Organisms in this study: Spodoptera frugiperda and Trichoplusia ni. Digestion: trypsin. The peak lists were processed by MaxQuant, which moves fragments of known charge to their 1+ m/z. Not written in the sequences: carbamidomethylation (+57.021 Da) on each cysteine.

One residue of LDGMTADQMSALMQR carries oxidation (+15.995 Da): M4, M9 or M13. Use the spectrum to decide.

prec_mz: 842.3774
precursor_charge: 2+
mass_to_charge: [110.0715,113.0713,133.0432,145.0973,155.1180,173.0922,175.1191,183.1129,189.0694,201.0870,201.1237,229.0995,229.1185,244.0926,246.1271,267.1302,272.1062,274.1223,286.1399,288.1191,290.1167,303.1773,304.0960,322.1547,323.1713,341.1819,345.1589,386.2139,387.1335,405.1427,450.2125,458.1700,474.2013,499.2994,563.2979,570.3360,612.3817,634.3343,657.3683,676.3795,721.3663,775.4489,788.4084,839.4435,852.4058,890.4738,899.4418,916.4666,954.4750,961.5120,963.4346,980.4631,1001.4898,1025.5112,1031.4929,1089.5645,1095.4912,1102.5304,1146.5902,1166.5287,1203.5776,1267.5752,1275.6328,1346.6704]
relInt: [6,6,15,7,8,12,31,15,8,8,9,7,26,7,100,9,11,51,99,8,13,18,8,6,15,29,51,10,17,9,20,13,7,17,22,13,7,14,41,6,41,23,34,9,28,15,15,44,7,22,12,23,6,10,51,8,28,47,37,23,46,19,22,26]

The modification must be on M13, not on M9, to fit y(3) at 450.2125, y(4) at 563.2979 and y(6) at 721.3663. Fits M13, not M4: y(6) at 721.3663, y(7) at 852.4058 and y(9) at 1095.4912. M13 bears the modification, and the peptide is LDGMTADQMSALM[Oxidation]QR.

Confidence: very strong
Matched peaks: 175.1191 y(1), 201.1237 a(2), 229.1185 b(2), 272.1062 internal GMT-H2O, 286.1399 b(3), 288.1191 internal TAD, 290.1167 internal GMT, 303.1773 y(2), 304.0960 internal DGM, 386.2139 y(3)-CH4SO, 405.1427 internal DGMT, 450.2125 y(3), 499.2994 y(4)-CH4SO, 563.2979 y(4), 570.3360 y(5)-CH4SO, 634.3343 y(5), 657.3683 y(6)-CH4SO, 721.3663 y(6), 788.4084 y(7)-CH4SO, 852.4058 y(7), 916.4666 y(8)-CH4SO, 963.4346 y(8)-NH3, 980.4631 y(8), 1031.4929 y(9)-CH4SO, 1095.4912 y(9), 1102.5304 y(10)-CH4SO, 1166.5287 y(10), 1203.5776 y(11)-CH4SO, 1267.5752 y(11)